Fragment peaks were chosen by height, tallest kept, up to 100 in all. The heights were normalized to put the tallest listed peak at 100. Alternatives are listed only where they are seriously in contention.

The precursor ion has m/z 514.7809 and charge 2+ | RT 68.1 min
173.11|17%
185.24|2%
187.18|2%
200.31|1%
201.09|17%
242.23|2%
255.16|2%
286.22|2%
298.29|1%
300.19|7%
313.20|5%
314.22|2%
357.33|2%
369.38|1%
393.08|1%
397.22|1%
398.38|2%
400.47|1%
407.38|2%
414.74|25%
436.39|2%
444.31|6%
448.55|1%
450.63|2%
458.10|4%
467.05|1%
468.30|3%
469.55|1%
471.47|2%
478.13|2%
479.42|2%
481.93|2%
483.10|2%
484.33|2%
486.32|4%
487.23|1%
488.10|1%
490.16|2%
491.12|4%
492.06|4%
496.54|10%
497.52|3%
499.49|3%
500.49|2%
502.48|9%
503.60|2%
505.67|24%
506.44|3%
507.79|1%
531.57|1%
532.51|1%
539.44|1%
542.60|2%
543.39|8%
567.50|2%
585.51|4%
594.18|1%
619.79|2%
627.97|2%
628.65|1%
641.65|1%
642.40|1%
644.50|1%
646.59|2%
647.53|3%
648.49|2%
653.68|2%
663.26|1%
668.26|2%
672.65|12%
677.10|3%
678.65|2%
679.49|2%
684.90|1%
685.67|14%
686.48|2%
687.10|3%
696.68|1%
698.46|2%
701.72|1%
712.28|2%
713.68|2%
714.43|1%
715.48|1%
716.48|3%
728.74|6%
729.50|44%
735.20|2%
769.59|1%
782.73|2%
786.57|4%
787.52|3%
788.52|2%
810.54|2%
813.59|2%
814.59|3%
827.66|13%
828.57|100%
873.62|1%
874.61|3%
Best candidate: SIVGEVMASK[Label:13C(6)15N(2)]
Match probability: 99%
Chemical formula: C37[13C]6H77N9[15N]2O15S | Share of listed intensity explained: 59% | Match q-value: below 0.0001 | Source protein: L-lactate dehydrogenase 1 (ldh1, A6QDL6) | Position in protein: 105-114 | Taxon: Staphylococcus aureus | Measured neutral mass: 1027.547 Da | Order taken from the database: S1-I2
Interpreted peaks: {"828.57": "y8", "729.50": "y7", "414.74": "y8++", "505.67": "p-H2O++", "173.11": "a2", "201.09": "b2", "672.65": "y6", "543.39": "y5", "300.19": "b3", "444.31": "y4", "313.20": "y3", "585.51": "b6", "486.32": "b5", "468.30": "b5-H2O", "716.48": "b7", "874.61": "b9", "242.23": "y2", "567.50": "b6-H2O", "487.23": "b5 M+1"}

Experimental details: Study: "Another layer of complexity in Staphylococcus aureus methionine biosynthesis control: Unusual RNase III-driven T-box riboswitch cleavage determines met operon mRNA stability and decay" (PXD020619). Sample species: Staphylococcus aureus subsp. aureus str. Newman. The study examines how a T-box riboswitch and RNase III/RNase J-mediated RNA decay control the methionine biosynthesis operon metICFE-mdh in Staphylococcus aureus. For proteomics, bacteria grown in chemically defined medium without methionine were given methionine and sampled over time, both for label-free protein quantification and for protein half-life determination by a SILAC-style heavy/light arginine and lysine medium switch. Peptides were produced with trypsin as the protease. Peptides were fragmented with CID. Fragments were measured at unit resolution, so match them within 0.5 m/z.